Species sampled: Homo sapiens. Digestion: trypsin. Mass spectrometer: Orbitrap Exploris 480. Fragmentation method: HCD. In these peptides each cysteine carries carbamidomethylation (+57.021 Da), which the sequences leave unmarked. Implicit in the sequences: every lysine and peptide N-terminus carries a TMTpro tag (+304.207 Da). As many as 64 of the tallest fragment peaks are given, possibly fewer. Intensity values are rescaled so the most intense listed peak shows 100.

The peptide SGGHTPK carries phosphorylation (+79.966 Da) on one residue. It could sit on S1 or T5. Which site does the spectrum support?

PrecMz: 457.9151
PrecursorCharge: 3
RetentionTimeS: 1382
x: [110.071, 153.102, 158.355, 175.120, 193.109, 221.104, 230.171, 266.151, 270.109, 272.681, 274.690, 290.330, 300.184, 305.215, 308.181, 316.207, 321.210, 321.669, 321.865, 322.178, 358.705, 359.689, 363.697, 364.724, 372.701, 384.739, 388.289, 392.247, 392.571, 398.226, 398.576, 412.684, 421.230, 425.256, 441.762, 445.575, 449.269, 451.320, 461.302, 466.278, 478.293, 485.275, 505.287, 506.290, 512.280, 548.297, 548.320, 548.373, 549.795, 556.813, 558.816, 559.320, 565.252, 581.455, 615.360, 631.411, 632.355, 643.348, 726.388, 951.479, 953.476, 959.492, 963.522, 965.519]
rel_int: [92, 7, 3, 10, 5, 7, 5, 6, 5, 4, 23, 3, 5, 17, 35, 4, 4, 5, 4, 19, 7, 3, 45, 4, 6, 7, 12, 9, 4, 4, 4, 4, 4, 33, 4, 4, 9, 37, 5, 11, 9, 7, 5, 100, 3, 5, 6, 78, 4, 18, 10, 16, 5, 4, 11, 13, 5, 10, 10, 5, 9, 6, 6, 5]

Looking at b4++ at 322.178, b3+ at 506.290 and b4+ at 643.348, the match is with T5, not with S1. Answer: T5 (SGGHT[Phospho]PK).

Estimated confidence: 0.99
Assignments: immonium H at 110.071, y2++ at 274.690, intact tag at 305.215, y3-H3PO4++ at 316.207, b4++ at 322.178, b5-H3PO4++ at 363.697, y4-H3PO4++ at 384.739, b1+ at 392.247, b5++ at 412.684, prec-H3PO4+++ at 425.256, y6-H3PO4++ at 441.762, b2+ at 449.269, y1+ at 451.320, a3+ at 478.293, b3+ at 506.290, y2+ at 548.373, y3-H3PO4+ at 631.411, b4+ at 643.348, b5-H3PO4+ at 726.388